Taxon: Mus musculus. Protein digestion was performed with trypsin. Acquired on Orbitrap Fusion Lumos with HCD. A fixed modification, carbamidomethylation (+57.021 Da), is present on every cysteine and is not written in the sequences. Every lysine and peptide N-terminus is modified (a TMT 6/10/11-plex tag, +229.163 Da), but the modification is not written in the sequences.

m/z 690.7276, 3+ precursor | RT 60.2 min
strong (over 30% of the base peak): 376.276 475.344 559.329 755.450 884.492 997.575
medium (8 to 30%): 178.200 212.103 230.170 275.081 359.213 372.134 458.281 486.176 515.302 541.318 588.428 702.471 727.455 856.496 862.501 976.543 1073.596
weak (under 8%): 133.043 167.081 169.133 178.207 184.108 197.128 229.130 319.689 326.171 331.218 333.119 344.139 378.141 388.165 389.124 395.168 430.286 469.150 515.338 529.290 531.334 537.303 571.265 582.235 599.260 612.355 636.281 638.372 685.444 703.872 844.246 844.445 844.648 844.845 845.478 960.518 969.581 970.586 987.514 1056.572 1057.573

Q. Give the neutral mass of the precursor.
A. 2069.161 Da, calculated as (m/z − 1.00728) × 3.

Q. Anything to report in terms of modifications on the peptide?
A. None to report.

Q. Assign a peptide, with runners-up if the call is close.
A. {"EVTPVELPNCNLVK": "99%"}

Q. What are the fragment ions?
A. y1 at 376.276, y2 at 475.344, y3 at 588.428, y4 at 702.471, y5 at 862.501, y6 at 976.543, y7 at 1073.596, y7(2+) at 537.303, b1 at 359.213, b2 at 458.281, b3 at 559.329, b5 at 755.450, b6 at 884.492, b7 at 997.575, y4-17 at 685.444, y5-17 at 845.478, y7-17 at 1056.572, b3-18 at 541.318, b4-18 at 638.372, a1 at 331.218, a2 at 430.286, a3 at 531.334, a5 at 727.455, a6 at 856.496, a7 at 969.581, PV-28 internal at 169.133, PN-28 internal at 184.108, PV internal at 197.128, PN internal at 212.103, NC internal at 275.081, PVE internal at 326.171, PNC internal at 372.134, CNL internal at 388.165, NCN internal at 389.124, PNCN internal at 486.176, PNCNL internal at 599.260, imm. C(cam) at 133.043, intact tag at 230.170, a7 isotope at 970.586, y7-17 isotope at 1057.573